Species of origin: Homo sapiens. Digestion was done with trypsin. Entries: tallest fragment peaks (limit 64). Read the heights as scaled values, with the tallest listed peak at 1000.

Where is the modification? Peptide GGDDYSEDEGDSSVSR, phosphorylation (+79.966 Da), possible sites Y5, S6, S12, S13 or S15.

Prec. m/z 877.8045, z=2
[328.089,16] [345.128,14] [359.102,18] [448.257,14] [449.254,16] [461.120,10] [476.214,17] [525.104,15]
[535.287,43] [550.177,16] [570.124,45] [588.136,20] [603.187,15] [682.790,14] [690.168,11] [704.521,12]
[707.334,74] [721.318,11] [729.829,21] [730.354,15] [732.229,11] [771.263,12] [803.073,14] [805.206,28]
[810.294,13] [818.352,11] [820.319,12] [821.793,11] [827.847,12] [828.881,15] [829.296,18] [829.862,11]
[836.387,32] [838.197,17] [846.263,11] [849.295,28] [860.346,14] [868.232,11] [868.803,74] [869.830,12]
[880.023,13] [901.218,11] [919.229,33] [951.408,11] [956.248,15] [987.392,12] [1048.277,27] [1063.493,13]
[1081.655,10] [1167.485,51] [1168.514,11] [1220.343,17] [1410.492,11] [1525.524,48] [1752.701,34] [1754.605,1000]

The site turns out to be Y5: GGDDY[Phospho]SEDEGDSSVSR. A modification at Y5 accounts for b5+ at 588.136 and y11+ at 1167.485, whereas one at S6 does not. A modification at Y5 accounts for y5+ at 535.287, y7+ at 707.334 and y11+ at 1167.485, whereas one at S12 does not. The ion evidence from y5+ at 535.287, y7+ at 707.334 and y11+ at 1167.485 matches a modified Y5 and not a modification on S13.

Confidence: 0.99
Peak identities: 448.26 (y4+), 535.29 (y5+), 570.12 (b5-H2O+), 588.14 (b5+), 707.33 (y7+), 818.35 (y8-H2O+), 836.39 (y8+), 849.30 (y15++), 868.80 (p-H2O++), 901.22 (b8-H2O+), 919.23 (b8+), 951.41 (y9+), 1048.28 (b9+), 1167.49 (y11+), 1220.34 (b11+), 1410.49 (y12+), 1525.52 (y13+), 1754.61 (p+)